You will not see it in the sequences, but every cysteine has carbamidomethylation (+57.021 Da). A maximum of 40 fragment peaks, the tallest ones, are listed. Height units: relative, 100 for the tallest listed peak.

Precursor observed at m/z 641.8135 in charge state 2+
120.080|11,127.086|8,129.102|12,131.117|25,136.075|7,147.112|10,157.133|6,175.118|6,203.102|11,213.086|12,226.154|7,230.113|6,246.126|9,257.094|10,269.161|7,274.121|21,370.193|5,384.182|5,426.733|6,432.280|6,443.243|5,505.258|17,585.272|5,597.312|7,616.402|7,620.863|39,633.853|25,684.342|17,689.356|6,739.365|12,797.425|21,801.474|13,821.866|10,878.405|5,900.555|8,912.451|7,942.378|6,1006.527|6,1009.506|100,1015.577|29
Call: LCPDISFFQR
Assignment confidence: 0.99
Next best: none in contention
Chemical formula: C58H87N15O16S
Bonds covered: 7 of 9
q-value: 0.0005
Species: Homo sapiens
Observed mass: 1281.612 Da
Order taken from the database: F7-Q9
Fragment annotation: 1009.506: y8 | 274.121: b2 | 797.425: y6 | 505.258: y8^2 | 684.342: y5 | 213.086: int PD | 120.080: F immonium | 246.126: a2 | 912.451: y7 | 597.312: y4 | 175.118: y1 | 585.272: y9^2

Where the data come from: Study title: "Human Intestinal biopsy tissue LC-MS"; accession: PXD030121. Organism of origin: Homo sapiens. Recorded for this sample: material: colon biopsy tissue; clinical group: severe ulcerative colitis; treatment: none (no infliximab history). The sample was digested using trypsin. Acquired on Orbitrap Exploris 480 with HCD.